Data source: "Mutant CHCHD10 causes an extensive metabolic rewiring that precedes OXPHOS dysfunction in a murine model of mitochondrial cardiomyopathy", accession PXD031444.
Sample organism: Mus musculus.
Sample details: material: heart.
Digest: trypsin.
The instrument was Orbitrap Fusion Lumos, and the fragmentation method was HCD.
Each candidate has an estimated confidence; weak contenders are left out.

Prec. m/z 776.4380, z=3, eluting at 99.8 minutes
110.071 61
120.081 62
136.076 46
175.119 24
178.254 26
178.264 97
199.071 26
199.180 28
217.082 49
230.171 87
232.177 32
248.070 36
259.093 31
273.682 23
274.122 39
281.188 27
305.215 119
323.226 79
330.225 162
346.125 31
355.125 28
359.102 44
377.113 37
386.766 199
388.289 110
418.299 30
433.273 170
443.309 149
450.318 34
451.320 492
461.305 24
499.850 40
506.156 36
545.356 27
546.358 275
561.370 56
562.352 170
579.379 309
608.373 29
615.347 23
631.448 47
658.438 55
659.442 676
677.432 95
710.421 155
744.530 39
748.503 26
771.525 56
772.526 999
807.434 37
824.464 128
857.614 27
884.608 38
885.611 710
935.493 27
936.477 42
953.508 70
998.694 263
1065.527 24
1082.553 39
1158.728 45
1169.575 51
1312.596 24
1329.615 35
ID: (+304.21)-QLLLLLC(+57.02)SEENMQK(+304.21) (99%)
Modified residues: a TMTpro tag on the N-terminus, carbamidomethylation on C7 and a TMTpro tag on K14
Theoretical neutral mass: 2326.2886 Da
Matched intensity: 76%
Bond coverage: 13 of 13
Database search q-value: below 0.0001
Order not fixed by the main ion series: none
Ions assigned: 772.526 b_4, 885.611 b_5, 659.442 b_3, 451.320 y_1, 579.379 y_2, 546.358 b_2, 998.694 b_6, 433.273 b_1, 562.352 y_2-NH3, 710.421 y_3, 824.464 y_4, 305.215 intact tag, 953.508 y_5, 561.370 y_2-H2O, 1169.575 y_7, 217.082 SE internal, 631.448 a_3, 1158.728 b_7, 359.102 C(+57.02)SE-H2O internal, 936.477 y_5-NH3, 744.530 a_4, 274.122 LC(+57.02) internal, 1082.553 y_6, 377.113 C(+57.02)SE internal, 807.434 y_4-NH3, 506.156 C(+57.02)SEE internal, 248.070 C(+57.02)S internal, 1329.615 y_8, 259.093 EE internal, 346.125 SEE internal, 857.614 a_5, 935.493 y_5-H2O, 199.071 SE-H2O internal, 1312.596 y_8-NH3, 1065.527 y_6-NH3